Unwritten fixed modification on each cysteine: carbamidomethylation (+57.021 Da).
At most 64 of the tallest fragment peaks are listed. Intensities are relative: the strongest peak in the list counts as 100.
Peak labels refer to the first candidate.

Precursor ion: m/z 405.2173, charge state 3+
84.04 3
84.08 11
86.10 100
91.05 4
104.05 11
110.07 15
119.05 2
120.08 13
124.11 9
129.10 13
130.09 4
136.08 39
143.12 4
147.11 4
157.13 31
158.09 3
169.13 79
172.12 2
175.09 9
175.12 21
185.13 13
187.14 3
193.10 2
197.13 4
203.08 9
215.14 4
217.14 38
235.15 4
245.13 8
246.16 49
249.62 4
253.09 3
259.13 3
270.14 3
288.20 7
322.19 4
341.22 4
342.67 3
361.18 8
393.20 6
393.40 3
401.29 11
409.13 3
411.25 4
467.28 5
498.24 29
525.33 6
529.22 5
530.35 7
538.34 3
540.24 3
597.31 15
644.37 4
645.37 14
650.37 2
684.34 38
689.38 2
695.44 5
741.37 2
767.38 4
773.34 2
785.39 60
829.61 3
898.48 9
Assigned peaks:
175.12,y1
246.16,y2
361.18,y3
498.24,y4
249.62,y4^2
597.31,y5
684.34,y6
342.67,y6^2
785.39,y7
393.20,y7^2
898.48,y8
245.13,b2
158.09,y1-NH3
767.38,y7-H2O
411.25,b4-H2O
217.14,a2
157.13,int. AL-CO
175.09,int. MA-CO
185.13,int. AL
187.14,int. LT-CO
197.13,int. LT-H2O
203.08,int. MA
215.14,int. LT
253.09,int. HD
86.10,L/I immonium
104.05,M immonium
110.07,H immonium
Matches:
- LMALTSVHDAR, near certain, 99%
PTMs: none
Elemental formula: C51H88N16O16S
Calculated mass: 1212.6285 Da
Precursor mass error: +1.3 ppm
Cleavages seen: 9 of 10
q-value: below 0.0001
Protein match: Tyrosine--tRNA ligase (A0A3Q0KLH2)
Residues: 133-143
Neutral mass: 1212.630 Da
Order taken from the database: L1-M2

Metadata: Taxonomy: Schistosoma mansoni. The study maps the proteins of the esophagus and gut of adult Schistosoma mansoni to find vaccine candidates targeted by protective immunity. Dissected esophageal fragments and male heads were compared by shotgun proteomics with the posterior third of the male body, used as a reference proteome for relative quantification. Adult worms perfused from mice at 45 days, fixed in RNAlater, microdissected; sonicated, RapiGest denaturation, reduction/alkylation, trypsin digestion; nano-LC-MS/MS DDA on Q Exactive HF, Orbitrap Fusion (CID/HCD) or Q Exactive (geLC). Experimental condition: material: esophageal fragment; time: adult, 45 days after mouse infection. Peptides were produced with trypsin as the protease.